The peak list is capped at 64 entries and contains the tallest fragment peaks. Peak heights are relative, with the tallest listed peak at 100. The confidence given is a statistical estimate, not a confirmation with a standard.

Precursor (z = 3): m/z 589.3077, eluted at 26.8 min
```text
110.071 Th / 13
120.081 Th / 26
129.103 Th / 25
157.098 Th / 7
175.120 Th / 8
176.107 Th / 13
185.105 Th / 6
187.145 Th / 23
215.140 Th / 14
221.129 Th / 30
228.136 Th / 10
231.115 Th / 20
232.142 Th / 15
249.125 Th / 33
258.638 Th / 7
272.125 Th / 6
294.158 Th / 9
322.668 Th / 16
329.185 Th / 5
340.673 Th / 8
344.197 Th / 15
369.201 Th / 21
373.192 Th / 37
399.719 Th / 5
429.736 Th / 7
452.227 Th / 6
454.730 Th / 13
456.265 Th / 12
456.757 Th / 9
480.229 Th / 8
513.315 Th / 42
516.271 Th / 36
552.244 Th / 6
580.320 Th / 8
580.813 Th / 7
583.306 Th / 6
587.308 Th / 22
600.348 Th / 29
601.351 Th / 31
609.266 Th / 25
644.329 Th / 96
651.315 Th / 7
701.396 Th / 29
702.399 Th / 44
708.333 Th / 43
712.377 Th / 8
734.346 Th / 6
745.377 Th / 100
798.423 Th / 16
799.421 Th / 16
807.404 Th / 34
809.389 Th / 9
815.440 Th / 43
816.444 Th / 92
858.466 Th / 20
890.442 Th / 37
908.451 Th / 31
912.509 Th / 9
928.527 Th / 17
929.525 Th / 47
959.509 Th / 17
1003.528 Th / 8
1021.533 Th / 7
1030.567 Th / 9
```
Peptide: GVDAHEVVTLTGAFHGR (99%)
Modified residues: none; Elemental formula: C77H120N24O24; Explained intensity: 54%; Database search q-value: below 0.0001; Protein match: Acetylornithine aminotransferase (argD, Q729K3); Residues: 127-143; Precursor neutral mass: 1764.901 Da; Order not fixed by the main ion series: G1-V2, H5-E6
Explained peaks: 175.120 y1, 232.142 y2, 369.201 y3, 185.105 y3^2, 516.271 y4, 258.638 y4^2, 587.308 y5, 294.158 y5^2, 644.329 y6, 322.668 y6^2, 745.377 y7, 373.192 y7^2, 858.466 y8, 429.736 y8^2, 959.509 y9, 712.377 y13^2, 157.098 b2, 272.125 b3, 609.266 b6, 708.333 b7, 807.404 b8, 908.451 b9, 454.730 b9^2, 1021.533 b10, 890.442 b9-H2O, 1003.528 b10-H2O, 129.103 a2, 583.306 p-H2O^3, 187.145 internal TL-CO, 215.140 internal TL, 110.071 immonium H, 120.081 immonium F
Likely co-fragmented peptide: FTINTSPLAGR (2+), giving 249.125 b2, 513.315 y5, 600.348 y6, 701.396 y7, 815.440 y8, 928.527 y9

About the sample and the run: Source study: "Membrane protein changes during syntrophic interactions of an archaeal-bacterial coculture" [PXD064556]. Organisms in this study: Nitratidesulfovibrio vulgaris str. Hildenborough and Methanococcus maripaludis S2. Stationary-phase cells pelleted, washed, sonicated in Tris; 100 µg protein reduced, alkylated and trypsin-digested by protein aggregation capture; peptides analysed by EASY nanoLC1000 with Orbitrap Exploris 480 MS/MS, label-free. Sample details: material: whole cells; medium: CCMA medium, anaerobic, 37 °C; time: stationary phase. The digestion used trypsin. These are HCD spectra acquired on Orbitrap Exploris 480.